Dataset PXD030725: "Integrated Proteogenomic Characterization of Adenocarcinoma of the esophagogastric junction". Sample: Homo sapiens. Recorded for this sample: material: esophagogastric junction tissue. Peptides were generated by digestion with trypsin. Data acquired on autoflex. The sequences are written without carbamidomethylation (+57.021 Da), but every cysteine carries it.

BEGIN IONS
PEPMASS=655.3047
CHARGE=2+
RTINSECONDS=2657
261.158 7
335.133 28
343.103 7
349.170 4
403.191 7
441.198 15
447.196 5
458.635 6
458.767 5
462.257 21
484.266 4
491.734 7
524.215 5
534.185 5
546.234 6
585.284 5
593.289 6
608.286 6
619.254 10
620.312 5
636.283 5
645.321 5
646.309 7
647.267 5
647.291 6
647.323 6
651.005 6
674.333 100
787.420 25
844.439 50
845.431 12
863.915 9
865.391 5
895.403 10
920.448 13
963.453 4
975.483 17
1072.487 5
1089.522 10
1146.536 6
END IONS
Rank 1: YGNMGLPDIDSK
Probability correct: 0.99
Other possibilities: n/a
Modified residues: none
Molecular formula: C56H88N14O20S
Calculated mass: 1308.6020 Da
Error: -5.5 ppm
Backbone bonds with an ion: 8 of 11
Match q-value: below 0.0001
Taxon: Homo sapiens
Observed mass: 1308.595 Da
Residues whose order the peaks leave open: P7-D8, D10-K12
What each peak is: 335.133 [b3] | 349.170 [y3] | 441.198 [internal PDID] | 462.257 [y4] | 608.286 [a6] | 619.254 [b6-17] | 636.283 [b6] | 646.309 [p-18(2+)] | 674.333 [y6] | 787.420 [y7] | 844.439 [y8] | 975.483 [y9] | 1072.487 [y10-17] | 1089.522 [y10] | 1146.536 [y11]